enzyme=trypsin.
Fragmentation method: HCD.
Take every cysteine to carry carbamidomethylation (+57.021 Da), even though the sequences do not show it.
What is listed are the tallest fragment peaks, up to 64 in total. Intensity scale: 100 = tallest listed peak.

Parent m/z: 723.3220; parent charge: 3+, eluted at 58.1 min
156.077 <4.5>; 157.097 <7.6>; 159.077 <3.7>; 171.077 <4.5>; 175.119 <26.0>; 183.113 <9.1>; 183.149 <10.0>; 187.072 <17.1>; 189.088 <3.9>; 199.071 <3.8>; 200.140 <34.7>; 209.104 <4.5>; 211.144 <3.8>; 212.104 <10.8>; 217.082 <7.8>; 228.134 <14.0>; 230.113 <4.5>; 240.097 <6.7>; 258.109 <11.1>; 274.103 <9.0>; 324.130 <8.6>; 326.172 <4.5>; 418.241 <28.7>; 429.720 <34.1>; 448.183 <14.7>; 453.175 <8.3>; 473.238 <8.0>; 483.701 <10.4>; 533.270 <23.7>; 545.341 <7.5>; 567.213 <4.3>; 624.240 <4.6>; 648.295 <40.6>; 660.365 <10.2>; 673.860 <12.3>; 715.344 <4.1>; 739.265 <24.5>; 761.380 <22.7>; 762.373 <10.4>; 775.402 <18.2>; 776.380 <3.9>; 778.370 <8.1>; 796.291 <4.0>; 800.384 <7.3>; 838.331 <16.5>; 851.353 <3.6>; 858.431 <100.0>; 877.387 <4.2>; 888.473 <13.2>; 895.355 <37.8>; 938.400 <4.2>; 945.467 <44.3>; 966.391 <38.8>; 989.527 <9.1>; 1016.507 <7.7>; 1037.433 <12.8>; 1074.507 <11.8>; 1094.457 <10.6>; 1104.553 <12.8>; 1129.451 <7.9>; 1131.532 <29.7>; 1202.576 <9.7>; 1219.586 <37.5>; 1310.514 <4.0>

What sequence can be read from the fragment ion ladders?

Neutral mass 2166.944 Da (precursor m/z 723.3220, 3+).

y-ion series, C-terminus onward, starting at 19.018 (water plus a proton):
y1 175.119: +156.101 = R
y 418.241: +243.122 = a gap that could be D + K, or R + S
y 533.270: +115.029 = D
y 648.295: +115.025 = D
y 761.380: +113.085 = L/I
y 858.431: +97.051 = P
y 945.467: +87.036 = S
y 1074.507: +129.040 = E
y 1131.532: +57.025 = G
y 1202.576: +71.044 = A
Last y ion to MH+: 965.38 = a stretch that the mass alone does not identify

b series (read from the N-terminus; start 1.007, a proton):
b 187.072: +186.065 = a gap that could be W, or A + D, or E + G
b 324.130: +137.058 = H
b 453.175: +129.045 = E
b 567.213: +114.038 = N
b 624.240: +57.027 = G
b 739.265: +115.025 = D
b 838.331: +99.066 = V
b 895.355: +57.024 = G
b 966.391: +71.036 = A
b 1037.433: +71.042 = A
b 1094.457: +57.024 = G
b 1310.514: +216.057 = a gap that could be D + T, or E + S

Sequence with mass gaps: [186.065 Da]HENGDVGAAGESPLDD[243.122 Da]R. Each L may be isoleucine.

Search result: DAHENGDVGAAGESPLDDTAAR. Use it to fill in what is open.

DA accounts for the 186.065 gap (calc. 186.064).
TAA accounts for the 243.122 gap (calc. 243.122).
The peptide's calculated mass is 2166.941 Da.

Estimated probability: 99%
Fragment annotation: 157.097 = int VG, 159.077 = a2, 175.119 = y1, 183.149 = int PL-CO, 187.072 = b2, 189.088 = int ES-CO, 199.071 = int ES-H2O, 209.104 = int AH, 211.144 = int PL, 217.082 = int ES, 228.134 = int VGA, 240.097 = int AGE-H2O, 258.109 = int AGE, 274.103 = int GES, 324.130 = b3, 326.172 = int PLD, 418.241 = y4, 429.720 = y8++, 448.183 = b9++, 453.175 = b4, 473.238 = y9++, 483.701 = b10++, 533.270 = y5, 567.213 = b5, 624.240 = b6, 648.295 = y6, 715.344 = y15++, 739.265 = b7, 761.380 = y7, 838.331 = b8, 858.431 = y8, 895.355 = b9, 938.400 = a10, 945.467 = y9, 966.391 = b10, 1037.433 = b11, 1074.507 = y10, 1094.457 = b12, 1131.532 = y11, 1202.576 = y12, 1310.514 = b14